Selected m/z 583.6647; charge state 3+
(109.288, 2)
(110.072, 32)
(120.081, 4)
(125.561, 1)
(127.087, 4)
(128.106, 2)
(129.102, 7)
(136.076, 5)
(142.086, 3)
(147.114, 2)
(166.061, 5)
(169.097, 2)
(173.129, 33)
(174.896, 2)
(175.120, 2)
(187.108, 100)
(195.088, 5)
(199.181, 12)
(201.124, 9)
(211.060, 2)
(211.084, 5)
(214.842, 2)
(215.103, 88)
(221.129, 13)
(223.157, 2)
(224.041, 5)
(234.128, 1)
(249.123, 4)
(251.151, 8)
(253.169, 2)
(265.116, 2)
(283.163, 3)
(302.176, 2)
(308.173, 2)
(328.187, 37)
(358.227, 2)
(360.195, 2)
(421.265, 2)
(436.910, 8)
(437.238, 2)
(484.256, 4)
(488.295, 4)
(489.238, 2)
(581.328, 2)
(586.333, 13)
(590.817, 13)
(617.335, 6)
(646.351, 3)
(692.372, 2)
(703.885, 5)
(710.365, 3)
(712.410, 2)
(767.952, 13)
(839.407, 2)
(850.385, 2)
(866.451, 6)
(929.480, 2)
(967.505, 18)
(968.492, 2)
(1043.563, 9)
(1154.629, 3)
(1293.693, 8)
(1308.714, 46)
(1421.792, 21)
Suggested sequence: DVLIHGLIRDEQGRK (confidence 99%)
Modified residues: none; Molecular formula: C75H129N25O23; Share of listed intensity explained: 64%; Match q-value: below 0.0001; Protein's organism: Bacillus subtilis
Assigned peaks:
mz,ion
187.11,a2
215.10,b2
1308.71,y11
328.19,b3
110.07,imm. H
1421.79,y12
767.95,y13++
586.33,y10++
251.15,int. IH
129.10,y1-H2O
617.34,y5
195.09,int. HG
488.30,y4
646.35,y11-NH3++
1154.63,y10-NH3
147.11,y1
308.17,int. IHG
223.16,int. IH-CO

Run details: Taxonomy: Bacillus subtilis subsp. subtilis str. 168. The enzyme used for digestion was trypsin. Instrument of acquisition: Q Exactive.